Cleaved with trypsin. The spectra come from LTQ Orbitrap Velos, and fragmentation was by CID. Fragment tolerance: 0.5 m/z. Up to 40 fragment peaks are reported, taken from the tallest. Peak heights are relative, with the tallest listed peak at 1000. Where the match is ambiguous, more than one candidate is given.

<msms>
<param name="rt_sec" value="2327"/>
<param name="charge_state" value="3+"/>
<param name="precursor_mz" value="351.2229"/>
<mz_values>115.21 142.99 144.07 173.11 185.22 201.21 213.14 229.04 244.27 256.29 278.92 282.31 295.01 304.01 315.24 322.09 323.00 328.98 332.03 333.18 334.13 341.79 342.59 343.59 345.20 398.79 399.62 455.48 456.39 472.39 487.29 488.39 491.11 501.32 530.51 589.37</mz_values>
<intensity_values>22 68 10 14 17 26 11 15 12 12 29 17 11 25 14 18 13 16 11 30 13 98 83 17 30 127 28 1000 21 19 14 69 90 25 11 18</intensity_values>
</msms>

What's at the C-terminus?
Lysine, i.e. K.

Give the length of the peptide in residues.
Length: 10 residues.

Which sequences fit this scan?
AALSRPIVPK 0.99

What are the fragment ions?
115.21 is a2+ | 398.79 is y7++ | 455.48 is y8++ | 491.11 is y9++

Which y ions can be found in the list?
y7, y8 and y9.

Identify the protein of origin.
Protein cramped-like (CRAMP1, Q96RY5), residues 932 to 941.